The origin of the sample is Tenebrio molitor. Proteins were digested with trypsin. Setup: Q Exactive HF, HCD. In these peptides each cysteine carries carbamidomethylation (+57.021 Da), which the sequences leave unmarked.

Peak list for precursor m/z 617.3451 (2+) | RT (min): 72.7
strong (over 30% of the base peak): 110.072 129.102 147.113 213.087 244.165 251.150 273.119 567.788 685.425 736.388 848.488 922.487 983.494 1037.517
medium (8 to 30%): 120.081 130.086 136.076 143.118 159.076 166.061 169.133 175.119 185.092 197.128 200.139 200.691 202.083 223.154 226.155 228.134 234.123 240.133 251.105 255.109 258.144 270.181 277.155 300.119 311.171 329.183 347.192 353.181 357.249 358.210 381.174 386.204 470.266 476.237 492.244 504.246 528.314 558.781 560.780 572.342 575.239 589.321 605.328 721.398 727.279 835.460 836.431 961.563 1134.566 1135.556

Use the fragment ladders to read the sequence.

Charge 2+ and m/z 617.3451 put the neutral mass of the precursor at 1232.676 Da.

With water plus a proton (19.018) as the starting point, the y ladder from the C-terminus reads:
y1 147.113: +128.095 = K
y2 244.165: +97.052 = P
y3 357.249: +113.084 = L/I
y5 572.342: +215.093 = tentatively N + T, or Q + S, order unknown
y6 685.425: +113.083 = L/I
y7 848.488: +163.063 = Y
y8 961.563: +113.075 = L/I
The gap from the last y ion to the whole peptide (MH+) is 272.12, which corresponds to an unread stretch

b ladder, starting at 1.007 for a proton, read from the N-terminus:
b2 159.076: +158.069 = tentatively A + S, or G + T, order unknown
b3 273.119: +114.043 = N
b4 386.204: +113.085 = L/I

These steps get as far as <158.069>NLYL<215.093>LPK, leaving the gaps open. L = Leu or Ile.

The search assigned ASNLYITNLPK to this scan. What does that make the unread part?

AS weighs 158.069, for the gap of 158.069.
TN weighs 215.091, for the gap of 215.093.
Calculated mass 1232.676 Da; observed 1232.676 Da.

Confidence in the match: 0.99
Explained peaks: 129.102 y1-H2O; 130.086 y1-NH3; 136.076 Y immonium; 147.113 y1; 159.076 b2; 226.155 y2-H2O; 244.165 y2; 255.109 b3-H2O; 273.119 b3; 311.171 internal-ITN-H2O; 329.183 internal-ITN; 357.249 y3; 358.210 a4; 386.204 b4; 492.244 internal-YITN; 572.342 y5; 685.425 y6; 848.488 y7; 961.563 y8